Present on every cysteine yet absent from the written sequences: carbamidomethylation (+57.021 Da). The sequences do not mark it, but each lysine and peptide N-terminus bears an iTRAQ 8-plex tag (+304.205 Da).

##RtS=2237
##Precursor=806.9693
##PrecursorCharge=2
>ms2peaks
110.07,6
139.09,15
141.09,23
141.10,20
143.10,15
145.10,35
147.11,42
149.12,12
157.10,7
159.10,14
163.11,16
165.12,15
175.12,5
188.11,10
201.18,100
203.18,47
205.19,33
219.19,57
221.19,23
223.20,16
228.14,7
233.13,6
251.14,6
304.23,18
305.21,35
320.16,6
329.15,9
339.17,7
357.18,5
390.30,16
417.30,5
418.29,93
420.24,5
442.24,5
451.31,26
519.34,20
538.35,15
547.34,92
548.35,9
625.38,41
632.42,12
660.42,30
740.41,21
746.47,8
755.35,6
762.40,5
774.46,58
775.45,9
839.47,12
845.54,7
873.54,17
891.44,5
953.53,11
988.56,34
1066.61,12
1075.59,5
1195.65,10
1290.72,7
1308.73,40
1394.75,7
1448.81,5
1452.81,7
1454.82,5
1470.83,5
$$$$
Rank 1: LELNVDSSK - 99%
Molecular formula: C56[13C]14H121N17[15N]2O23
Error: -3.3 ppm
Intensity explained: 47%
Bonds covered: 8 of 8
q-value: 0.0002
Precursor neutral mass: 1611.924 Da
Residues the ladder does not order: none
Interpreted peaks:
internal-LN: 228.14
intact tag: 305.21
internal-ELN-H2O: 339.17
internal-ELN: 357.18
a1: 390.30
b1: 418.29
y5(2+): 420.24
y1: 451.31
a2: 519.34
y2: 538.35
b2: 547.34
y3: 625.38
a3: 632.42
b3: 660.42
y4: 740.41
a4: 746.47
b4: 774.46
y5: 839.47
a5: 845.54
b5: 873.54
y6: 953.53
b6: 988.56
y7: 1066.61
b7: 1075.59
y8: 1195.65

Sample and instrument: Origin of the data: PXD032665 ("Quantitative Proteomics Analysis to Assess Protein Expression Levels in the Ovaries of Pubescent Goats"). The material is from Capra hircus. Sample details: strain: Anhui white goat; material: ovary; itraq mix: prepubertal and pubertal ovaries. Digest: trypsin. Analysis was carried out on Q Exactive HF.